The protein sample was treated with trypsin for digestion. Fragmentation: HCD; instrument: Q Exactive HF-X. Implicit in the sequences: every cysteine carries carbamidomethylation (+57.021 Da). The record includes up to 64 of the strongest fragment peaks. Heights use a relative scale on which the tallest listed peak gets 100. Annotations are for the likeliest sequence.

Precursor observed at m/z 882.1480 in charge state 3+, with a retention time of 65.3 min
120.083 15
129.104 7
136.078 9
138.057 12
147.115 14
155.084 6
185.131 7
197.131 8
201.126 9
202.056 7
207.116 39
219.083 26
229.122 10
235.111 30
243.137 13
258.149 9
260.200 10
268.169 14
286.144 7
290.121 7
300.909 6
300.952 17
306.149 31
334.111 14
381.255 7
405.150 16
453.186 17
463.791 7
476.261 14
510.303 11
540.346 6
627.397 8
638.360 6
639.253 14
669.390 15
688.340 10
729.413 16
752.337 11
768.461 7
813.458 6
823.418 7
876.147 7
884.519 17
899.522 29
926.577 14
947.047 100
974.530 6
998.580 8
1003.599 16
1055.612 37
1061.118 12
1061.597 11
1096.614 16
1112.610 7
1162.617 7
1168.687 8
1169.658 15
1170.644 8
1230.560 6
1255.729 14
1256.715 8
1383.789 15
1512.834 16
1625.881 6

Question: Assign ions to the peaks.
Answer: 947.047 y19^2 | 207.116 a2 | 1055.612 y10 | 306.149 b3 | 235.111 b2 | 899.522 y8 | 219.083 internal AM(ox) | 453.186 b4 | 405.150 internal AM(ox)AD | 1512.834 y15 | 1003.599 y20^2 | 1096.614 y22^2 | 729.413 y6 | 1383.789 y14 | 120.083 imm(F) | 147.115 y1 | 1255.729 y12 | 334.111 internal M(ox)AD | 268.169 y4^2 | 639.253 b6 | 243.137 internal IE | 752.337 b7 | 229.122 internal DL | 260.200 y2 | 688.340 b7-64 | 258.149 internal SLG | 201.126 internal SL | 1168.687 y11 | 998.580 y9 | 381.255 internal LPGL | 876.147 precursor-18^3 | 290.121 internal AM(ox)A | 129.104 y1-18 | 813.458 y16^2 | 155.084 internal PG

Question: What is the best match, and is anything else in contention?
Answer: SFAM(ox)ADLPGLIEGASLGVGLGHQFLK, 99%

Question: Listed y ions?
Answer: y1, y2, y4, y6, y8, y9, y10, y11, y12, y14, y15, y16, y19, y20 and y22.

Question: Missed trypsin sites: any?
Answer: None.

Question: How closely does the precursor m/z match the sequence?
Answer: The m/z calculates to 882.1316, so the error is +18.6 ppm.